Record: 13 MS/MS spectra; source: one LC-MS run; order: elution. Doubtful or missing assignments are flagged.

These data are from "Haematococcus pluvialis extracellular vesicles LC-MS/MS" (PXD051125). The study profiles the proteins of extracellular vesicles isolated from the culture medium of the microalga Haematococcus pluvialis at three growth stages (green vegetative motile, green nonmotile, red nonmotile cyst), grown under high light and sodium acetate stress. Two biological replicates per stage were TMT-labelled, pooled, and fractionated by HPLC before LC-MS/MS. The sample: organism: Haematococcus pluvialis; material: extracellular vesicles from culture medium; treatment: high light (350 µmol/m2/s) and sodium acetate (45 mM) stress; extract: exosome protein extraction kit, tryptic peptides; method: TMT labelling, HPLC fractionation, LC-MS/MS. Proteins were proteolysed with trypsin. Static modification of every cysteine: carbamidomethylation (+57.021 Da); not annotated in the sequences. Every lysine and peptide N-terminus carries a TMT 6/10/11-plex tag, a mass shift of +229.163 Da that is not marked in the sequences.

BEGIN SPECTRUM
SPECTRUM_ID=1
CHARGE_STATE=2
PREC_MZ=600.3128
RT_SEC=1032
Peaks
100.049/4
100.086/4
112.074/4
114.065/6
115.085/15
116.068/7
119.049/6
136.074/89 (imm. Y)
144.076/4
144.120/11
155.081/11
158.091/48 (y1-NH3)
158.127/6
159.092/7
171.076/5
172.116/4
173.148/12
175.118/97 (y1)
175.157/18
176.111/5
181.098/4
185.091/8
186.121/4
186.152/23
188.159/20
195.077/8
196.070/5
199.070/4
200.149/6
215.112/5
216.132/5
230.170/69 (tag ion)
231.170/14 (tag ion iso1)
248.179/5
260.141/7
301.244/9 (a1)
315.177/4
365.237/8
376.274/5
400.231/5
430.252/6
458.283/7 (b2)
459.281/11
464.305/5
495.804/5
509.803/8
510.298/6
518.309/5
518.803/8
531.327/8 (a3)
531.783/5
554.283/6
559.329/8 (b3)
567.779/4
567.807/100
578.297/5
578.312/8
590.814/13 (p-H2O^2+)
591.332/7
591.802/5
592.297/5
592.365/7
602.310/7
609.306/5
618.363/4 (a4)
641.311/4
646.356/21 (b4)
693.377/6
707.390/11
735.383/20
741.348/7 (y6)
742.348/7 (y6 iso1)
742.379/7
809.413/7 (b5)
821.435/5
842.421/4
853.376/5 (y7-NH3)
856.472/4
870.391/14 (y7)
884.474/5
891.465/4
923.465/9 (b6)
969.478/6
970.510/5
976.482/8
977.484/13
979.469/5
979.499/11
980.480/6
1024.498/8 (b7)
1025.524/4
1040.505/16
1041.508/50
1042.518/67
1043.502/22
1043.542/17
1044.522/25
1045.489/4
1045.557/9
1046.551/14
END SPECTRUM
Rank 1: VETSYNTR as its M+1 isotope (prob. 0.90)
PTMs: only the fixed ones; Molecular formula: C48[13C]4H84N13[15N]O18; Calculated mass: 1197.6193 Da; Observed mass: 1198.611 Da (M+1 peak)

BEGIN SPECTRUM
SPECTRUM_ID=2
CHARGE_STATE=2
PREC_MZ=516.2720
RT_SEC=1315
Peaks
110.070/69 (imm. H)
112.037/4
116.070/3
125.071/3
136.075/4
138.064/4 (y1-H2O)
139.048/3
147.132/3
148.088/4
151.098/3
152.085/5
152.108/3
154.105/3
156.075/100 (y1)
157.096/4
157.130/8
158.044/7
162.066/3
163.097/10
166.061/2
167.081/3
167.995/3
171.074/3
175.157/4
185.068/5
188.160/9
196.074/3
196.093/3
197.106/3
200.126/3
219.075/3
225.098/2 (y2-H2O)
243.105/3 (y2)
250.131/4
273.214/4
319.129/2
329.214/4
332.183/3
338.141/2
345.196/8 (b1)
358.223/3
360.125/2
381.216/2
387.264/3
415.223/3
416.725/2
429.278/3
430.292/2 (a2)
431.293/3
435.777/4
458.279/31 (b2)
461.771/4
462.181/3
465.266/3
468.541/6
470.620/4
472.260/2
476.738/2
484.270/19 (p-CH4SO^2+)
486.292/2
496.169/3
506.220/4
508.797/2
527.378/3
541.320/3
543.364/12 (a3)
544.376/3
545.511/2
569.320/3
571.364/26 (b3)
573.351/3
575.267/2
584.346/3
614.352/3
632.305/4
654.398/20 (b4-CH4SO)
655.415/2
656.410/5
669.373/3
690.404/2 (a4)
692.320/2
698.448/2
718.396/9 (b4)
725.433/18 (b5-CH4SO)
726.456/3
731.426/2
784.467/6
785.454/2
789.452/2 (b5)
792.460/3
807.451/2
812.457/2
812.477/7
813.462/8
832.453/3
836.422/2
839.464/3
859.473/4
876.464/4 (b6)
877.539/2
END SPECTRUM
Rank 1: DIIM(+15.99)ASH (prob. 0.98)
PTMs: oxidation on M4; Molecular formula: C41[13C]4H75N10[15N]O14S; Calculated mass: 1030.5320 Da; Observed mass: 1030.529 Da; Specificity: one end was not made by the enzyme

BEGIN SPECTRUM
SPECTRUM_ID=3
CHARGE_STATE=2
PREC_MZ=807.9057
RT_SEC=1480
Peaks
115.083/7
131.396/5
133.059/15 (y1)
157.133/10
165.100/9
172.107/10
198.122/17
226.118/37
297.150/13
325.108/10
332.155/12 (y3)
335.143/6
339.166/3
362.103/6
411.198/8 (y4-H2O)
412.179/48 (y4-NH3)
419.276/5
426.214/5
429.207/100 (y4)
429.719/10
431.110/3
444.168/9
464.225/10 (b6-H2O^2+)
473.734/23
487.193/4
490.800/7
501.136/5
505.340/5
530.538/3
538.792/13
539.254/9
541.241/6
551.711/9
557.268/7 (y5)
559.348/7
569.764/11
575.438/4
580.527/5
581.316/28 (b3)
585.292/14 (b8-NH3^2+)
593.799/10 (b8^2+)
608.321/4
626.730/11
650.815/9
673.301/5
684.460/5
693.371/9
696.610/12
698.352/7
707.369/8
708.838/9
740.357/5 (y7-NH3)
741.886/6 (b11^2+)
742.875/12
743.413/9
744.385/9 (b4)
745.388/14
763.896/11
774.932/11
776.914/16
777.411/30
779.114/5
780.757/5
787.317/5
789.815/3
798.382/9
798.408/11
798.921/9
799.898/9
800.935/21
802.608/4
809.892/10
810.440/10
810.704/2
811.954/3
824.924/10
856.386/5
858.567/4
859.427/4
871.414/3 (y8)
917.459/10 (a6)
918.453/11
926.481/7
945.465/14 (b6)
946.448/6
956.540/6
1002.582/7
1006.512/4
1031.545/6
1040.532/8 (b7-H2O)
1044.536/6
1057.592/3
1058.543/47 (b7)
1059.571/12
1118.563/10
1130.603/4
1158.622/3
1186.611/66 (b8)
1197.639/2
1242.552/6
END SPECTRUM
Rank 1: HDVYNSLQPQAN (prob. 0.99)
PTMs: only the fixed ones; Molecular formula: C67[13C]4H108N19[15N]O23; Calculated mass: 1613.8001 Da; Observed mass: 1613.797 Da; Specificity: one end was not made by the enzyme

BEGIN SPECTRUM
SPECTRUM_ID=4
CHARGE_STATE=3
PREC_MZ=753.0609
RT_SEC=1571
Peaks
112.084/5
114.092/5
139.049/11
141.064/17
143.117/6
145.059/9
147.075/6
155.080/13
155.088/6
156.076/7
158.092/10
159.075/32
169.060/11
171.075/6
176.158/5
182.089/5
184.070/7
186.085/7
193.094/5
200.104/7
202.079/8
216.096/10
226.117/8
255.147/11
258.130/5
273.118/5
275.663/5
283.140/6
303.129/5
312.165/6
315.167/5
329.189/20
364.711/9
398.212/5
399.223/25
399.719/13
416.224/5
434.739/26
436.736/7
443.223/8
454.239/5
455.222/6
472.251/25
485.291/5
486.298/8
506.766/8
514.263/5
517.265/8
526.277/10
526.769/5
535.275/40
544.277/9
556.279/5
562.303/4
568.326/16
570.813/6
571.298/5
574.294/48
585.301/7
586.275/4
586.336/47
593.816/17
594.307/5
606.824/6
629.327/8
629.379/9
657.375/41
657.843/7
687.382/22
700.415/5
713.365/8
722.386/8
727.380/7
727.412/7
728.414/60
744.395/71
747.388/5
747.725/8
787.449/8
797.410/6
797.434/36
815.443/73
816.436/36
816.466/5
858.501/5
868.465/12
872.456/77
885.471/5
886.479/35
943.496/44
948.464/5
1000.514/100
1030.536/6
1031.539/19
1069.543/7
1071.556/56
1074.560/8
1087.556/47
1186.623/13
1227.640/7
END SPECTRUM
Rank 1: unknown
Observed mass: 2256.161 Da

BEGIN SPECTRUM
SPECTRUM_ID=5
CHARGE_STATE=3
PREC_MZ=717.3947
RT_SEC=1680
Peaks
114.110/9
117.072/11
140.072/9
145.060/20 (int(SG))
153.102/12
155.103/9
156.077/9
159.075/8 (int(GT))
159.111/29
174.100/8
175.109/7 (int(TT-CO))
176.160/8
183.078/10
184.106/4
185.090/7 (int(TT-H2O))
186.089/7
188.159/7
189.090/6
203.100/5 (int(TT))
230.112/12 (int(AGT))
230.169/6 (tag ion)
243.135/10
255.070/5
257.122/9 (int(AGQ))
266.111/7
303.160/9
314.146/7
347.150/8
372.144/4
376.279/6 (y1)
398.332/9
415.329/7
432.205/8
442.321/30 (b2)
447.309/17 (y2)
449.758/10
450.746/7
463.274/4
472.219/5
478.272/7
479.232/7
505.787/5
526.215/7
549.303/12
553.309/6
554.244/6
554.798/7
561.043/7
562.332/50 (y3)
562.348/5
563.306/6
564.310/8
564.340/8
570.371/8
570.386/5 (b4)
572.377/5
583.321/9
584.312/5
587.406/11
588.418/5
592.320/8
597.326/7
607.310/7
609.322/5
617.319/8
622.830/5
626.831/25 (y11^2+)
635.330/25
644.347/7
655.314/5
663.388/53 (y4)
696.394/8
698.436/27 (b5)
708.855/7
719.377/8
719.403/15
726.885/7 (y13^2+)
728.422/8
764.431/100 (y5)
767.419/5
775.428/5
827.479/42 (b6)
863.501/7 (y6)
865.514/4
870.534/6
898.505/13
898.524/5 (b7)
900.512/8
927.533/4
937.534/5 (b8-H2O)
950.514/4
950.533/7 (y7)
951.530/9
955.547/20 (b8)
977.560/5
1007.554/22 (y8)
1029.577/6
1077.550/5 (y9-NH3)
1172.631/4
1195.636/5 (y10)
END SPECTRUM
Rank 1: LVAGQEAGTSGSVTTDAK (prob. 0.99)
PTMs: only the fixed ones; Molecular formula: C85[13C]8H158N22[15N]2O33; Calculated mass: 2149.1632 Da; Observed mass: 2149.162 Da; Specificity: one end was not made by the enzyme

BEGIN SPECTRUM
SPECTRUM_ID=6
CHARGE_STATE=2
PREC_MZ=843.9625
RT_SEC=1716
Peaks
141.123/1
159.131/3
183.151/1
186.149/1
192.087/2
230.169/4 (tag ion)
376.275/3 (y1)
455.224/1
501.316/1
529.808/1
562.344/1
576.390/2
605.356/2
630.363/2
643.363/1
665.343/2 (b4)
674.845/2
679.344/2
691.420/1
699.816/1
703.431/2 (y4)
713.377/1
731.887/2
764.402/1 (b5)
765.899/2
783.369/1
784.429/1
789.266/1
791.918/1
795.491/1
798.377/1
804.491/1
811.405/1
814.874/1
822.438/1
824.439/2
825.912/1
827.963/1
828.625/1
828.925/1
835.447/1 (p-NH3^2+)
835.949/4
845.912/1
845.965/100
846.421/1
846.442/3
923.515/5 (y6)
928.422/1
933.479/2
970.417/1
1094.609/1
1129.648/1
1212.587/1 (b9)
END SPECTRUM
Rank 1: SNYAVGYNNVK (prob. 0.70)
Observed mass: 1685.910 Da

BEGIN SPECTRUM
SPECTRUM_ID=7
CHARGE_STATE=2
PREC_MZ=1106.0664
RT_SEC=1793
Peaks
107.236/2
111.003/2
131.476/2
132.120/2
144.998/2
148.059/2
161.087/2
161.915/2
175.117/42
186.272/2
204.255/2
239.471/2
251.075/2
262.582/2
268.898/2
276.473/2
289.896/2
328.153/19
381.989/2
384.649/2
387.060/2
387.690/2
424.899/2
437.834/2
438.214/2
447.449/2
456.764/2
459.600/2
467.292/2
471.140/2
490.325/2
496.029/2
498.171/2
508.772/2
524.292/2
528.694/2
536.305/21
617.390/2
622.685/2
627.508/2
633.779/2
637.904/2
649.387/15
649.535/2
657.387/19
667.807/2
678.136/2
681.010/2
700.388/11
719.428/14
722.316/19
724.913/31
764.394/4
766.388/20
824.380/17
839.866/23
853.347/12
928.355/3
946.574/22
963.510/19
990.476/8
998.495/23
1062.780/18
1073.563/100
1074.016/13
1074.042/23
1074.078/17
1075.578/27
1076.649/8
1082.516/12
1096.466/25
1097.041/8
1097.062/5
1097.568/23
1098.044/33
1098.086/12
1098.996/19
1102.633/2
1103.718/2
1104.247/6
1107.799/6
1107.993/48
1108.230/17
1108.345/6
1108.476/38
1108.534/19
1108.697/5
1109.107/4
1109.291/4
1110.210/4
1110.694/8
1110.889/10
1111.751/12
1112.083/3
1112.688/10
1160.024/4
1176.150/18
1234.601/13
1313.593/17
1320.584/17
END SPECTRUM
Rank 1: not identified
Observed mass: 2210.118 Da

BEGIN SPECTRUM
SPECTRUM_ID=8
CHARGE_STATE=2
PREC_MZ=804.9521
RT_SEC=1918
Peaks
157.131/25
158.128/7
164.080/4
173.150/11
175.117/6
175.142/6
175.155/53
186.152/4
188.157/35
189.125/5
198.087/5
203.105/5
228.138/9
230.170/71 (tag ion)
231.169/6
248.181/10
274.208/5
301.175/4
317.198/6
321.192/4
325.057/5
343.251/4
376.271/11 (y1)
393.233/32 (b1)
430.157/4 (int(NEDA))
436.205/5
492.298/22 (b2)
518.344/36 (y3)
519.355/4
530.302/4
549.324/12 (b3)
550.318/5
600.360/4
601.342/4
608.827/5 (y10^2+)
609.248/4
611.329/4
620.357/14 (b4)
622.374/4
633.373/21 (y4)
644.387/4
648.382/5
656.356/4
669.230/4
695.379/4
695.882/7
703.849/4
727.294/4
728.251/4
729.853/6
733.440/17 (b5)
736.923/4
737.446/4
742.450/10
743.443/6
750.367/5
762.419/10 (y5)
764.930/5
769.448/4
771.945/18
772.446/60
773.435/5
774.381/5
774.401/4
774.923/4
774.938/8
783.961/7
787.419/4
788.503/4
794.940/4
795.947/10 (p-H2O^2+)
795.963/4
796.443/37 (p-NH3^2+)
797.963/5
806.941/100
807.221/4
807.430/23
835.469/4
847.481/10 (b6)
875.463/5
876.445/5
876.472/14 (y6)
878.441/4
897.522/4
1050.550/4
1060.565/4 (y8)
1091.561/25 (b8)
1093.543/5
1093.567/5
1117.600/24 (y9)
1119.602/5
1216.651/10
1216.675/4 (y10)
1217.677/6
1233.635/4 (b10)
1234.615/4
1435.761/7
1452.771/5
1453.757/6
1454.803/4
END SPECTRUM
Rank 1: YVGALNEDAAK (prob. 0.99)
PTMs: only the fixed ones; Molecular formula: C66[13C]8H119N15[15N]2O22; Calculated mass: 1607.8925 Da; Observed mass: 1607.890 Da; Specificity: one end was not made by the enzyme

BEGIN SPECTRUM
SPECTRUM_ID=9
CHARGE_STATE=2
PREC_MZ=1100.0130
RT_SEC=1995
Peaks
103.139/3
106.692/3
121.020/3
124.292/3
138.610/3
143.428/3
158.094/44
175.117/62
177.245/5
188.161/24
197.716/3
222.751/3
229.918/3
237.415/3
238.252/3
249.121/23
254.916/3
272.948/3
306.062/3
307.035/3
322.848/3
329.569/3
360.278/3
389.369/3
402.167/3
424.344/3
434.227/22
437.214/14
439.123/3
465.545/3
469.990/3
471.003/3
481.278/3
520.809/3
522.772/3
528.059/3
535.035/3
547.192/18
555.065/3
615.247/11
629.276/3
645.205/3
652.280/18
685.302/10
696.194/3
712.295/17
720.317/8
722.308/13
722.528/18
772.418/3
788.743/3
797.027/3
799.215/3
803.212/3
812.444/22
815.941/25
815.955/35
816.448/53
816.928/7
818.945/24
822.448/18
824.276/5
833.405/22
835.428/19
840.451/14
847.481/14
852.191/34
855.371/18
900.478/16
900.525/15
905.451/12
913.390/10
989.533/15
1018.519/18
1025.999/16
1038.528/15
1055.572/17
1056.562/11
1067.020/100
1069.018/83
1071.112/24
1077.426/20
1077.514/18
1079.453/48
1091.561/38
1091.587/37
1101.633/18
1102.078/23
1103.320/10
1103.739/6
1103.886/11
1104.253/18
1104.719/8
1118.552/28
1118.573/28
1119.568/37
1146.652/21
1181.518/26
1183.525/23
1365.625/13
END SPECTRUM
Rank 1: not identified
Observed mass: 2198.011 Da

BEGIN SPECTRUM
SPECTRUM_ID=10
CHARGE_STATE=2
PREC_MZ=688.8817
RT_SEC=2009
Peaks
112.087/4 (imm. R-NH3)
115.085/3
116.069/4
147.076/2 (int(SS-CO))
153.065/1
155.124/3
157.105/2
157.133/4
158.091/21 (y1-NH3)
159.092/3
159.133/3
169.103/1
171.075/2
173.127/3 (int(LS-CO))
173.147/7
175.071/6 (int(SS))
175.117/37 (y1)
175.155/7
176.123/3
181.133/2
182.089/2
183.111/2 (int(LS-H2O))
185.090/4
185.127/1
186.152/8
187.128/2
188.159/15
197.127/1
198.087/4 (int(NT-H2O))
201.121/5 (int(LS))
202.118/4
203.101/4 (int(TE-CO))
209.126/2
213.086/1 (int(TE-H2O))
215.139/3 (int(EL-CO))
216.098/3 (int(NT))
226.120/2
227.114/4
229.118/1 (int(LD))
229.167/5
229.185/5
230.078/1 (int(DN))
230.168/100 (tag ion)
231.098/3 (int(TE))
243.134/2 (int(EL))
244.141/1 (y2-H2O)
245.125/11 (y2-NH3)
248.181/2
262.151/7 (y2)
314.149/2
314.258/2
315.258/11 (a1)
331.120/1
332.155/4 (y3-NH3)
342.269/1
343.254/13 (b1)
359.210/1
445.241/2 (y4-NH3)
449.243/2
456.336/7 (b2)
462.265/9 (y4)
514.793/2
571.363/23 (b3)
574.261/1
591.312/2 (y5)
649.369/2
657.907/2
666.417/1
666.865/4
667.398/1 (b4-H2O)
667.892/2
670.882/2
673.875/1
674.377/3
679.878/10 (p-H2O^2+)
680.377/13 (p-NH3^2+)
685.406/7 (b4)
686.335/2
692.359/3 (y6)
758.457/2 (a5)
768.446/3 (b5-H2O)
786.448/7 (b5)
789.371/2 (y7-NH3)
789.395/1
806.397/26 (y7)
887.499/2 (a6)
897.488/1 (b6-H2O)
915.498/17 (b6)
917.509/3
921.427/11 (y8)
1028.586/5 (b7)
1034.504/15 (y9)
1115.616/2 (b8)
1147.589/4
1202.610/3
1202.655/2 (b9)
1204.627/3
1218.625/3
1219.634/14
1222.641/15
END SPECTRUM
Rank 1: ILDNTELSSR (prob. 0.99)
PTMs: only the fixed ones; Molecular formula: C55[13C]4H102N15[15N]O21; Calculated mass: 1375.7510 Da; Observed mass: 1375.749 Da; Specificity: one end was not made by the enzyme

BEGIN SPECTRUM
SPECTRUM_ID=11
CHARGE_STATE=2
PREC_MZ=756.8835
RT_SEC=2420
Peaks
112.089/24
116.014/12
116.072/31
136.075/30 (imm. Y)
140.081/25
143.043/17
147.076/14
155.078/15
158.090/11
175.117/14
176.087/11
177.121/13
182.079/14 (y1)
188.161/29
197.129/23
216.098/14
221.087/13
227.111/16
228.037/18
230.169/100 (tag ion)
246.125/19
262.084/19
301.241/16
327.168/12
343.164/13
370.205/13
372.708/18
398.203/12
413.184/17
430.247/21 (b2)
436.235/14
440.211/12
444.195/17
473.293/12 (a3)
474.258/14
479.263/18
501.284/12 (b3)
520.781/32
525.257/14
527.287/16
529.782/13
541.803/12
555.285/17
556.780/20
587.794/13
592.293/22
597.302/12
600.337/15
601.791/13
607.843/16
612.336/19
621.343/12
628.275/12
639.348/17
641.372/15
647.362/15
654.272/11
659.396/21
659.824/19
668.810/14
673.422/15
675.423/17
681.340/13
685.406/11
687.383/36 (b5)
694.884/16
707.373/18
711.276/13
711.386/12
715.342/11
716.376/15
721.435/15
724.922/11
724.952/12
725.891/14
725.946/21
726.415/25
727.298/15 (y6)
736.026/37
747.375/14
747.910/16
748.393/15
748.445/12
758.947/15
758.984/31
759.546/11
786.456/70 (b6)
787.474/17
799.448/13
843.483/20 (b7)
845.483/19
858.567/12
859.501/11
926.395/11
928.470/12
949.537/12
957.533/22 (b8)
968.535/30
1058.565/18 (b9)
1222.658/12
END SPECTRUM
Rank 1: EAASVVGNTCLY (prob. 0.99)
PTMs: only the fixed ones; Molecular formula: C62[13C]4H106N15[15N]O22S; Calculated mass: 1511.7493 Da; Observed mass: 1511.752 Da; Specificity: one end was not made by the enzyme

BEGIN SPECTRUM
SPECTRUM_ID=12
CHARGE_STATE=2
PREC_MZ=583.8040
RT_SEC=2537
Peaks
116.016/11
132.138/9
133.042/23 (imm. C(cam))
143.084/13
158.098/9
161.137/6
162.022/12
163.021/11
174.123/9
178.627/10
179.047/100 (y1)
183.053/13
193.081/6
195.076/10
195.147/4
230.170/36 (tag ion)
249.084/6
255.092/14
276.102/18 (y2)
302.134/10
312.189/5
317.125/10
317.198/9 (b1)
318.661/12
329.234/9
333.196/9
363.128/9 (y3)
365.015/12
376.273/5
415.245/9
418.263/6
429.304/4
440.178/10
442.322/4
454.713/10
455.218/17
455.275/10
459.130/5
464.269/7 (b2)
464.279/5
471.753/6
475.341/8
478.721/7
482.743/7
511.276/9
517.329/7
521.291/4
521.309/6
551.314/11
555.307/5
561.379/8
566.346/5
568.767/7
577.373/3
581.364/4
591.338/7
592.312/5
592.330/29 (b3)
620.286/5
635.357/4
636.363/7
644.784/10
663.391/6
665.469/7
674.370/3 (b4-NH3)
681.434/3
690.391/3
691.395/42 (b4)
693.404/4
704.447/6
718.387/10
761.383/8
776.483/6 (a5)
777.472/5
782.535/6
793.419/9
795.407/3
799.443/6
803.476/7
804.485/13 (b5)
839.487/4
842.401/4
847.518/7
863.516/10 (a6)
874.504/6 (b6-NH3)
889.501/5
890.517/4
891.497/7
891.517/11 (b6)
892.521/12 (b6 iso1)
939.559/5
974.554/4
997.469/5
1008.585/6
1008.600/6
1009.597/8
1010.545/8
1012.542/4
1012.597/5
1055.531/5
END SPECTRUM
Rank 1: SFQVLSPC (prob. 0.99)
PTMs: only the fixed ones; Molecular formula: C49[13C]4H84N11[15N]O15S; Calculated mass: 1165.6004 Da; Observed mass: 1165.593 Da; Specificity: one end was not made by the enzyme

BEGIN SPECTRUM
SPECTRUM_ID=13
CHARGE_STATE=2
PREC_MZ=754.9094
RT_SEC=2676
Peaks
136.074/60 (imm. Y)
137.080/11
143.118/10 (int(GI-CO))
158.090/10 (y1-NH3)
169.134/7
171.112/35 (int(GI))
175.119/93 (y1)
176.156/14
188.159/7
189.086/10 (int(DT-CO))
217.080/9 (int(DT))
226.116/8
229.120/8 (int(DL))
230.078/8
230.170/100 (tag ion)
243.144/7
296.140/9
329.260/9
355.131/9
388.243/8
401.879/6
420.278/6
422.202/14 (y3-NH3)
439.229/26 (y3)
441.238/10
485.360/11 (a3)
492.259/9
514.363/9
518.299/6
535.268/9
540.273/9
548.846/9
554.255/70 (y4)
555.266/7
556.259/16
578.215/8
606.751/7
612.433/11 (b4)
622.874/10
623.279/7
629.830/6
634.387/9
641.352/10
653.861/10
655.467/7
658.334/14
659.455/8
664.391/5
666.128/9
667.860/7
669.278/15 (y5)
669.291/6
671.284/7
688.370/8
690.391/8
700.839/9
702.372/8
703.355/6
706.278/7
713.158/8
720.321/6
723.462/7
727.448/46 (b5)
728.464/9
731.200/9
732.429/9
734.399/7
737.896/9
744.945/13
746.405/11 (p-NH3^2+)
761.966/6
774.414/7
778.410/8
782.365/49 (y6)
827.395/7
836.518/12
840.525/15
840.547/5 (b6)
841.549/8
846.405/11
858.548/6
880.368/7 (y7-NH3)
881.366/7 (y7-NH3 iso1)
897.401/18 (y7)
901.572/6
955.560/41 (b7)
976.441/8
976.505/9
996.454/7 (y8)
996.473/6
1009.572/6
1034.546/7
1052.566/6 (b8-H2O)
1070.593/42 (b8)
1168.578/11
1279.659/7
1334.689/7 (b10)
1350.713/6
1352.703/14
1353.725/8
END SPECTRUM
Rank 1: IGIVDLN(+0.98)DTYR (prob. 0.99)
PTMs: deamidation on N7; Molecular formula: C64[13C]4H110N15[15N]O22; Calculated mass: 1507.8085 Da; Observed mass: 1507.804 Da